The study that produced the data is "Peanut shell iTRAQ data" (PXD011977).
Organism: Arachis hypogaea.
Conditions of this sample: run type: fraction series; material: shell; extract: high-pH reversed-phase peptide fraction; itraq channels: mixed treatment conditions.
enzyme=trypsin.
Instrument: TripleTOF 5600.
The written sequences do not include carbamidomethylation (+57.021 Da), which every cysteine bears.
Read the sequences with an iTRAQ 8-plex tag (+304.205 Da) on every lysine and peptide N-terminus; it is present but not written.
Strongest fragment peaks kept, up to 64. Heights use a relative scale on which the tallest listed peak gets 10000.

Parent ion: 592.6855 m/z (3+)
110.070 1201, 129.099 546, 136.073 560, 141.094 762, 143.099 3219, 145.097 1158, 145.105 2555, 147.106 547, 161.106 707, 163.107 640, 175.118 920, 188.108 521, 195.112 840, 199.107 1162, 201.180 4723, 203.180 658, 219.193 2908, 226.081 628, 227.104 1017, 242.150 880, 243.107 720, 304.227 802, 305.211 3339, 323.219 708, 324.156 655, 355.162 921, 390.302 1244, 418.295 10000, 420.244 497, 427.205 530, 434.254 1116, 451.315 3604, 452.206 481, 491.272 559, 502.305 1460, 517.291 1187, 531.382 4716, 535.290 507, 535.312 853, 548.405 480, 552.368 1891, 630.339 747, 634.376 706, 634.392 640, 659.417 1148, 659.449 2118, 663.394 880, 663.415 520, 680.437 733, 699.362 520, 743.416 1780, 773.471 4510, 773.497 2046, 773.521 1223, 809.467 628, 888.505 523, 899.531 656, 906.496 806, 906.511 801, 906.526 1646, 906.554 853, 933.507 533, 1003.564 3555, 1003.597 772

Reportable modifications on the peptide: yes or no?
No, none to report.

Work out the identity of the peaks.
y1 = 451.315, y2 = 552.368, y3 = 680.437, y4 = 809.467, y5 = 906.526, y6 = 1003.564, b1 = 418.295, b2 = 531.382, b3 = 659.449, b4 = 773.471, y3-NH3 = 663.394, y5-H2O = 888.505, a1 = 390.302, int PPE = 324.156, int PEQ = 355.162, whole tag = 305.211

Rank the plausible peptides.
ILQNPPEQTK 99%

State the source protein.
Conarachin (Q647H1), residues 262 to 271; the same sequence is also encoded elsewhere (other genes: 1).

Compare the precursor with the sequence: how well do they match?
Using the theoretical m/z of 592.6874, one obtains an error of -3.1 ppm.

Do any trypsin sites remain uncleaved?
Zero.